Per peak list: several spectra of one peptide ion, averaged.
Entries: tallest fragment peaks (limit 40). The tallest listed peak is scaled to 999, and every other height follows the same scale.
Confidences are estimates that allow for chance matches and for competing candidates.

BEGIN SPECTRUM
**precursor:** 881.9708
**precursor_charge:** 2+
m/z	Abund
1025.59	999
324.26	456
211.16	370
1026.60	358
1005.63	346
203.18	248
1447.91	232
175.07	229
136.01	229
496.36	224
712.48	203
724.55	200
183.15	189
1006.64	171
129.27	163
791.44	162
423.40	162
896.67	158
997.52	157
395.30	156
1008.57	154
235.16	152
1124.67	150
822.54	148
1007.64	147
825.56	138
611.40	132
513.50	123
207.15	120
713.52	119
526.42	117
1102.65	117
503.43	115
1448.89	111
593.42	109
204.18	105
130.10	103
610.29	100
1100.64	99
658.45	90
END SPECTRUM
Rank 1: MAIPLLVPHMNLNDGK (90%)
Modified residues: none
Calculated monoisotopic mass: 1761.9270 Da
Explained intensity: 46%
Cleavages seen: 7 of 15
Residues whose order the peaks leave open: M1-A2, P4-L5, P8-H9, M10-D14, G15-K16
Fragment assignments: 204.18: y(2), 791.44: y(7), 1025.59: y(9), 513.50: y(9)^2+, 1124.67: y(10), 1447.91: y(13), 724.55: y(13)^2+, 203.18: b(2), 526.42: b(5), 129.27: y(1)-H2O, 1008.57: y(9)-NH3, 395.30: b(4)-H2O, 175.07: a(2), 611.40: a(6), 1026.60: y(9) M+1, 1448.89: y(13) M+1

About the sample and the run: The analysed material came from Zea mays. Fragmentation: HCD. Fragments were measured at unit resolution, so match them within 0.5 m/z.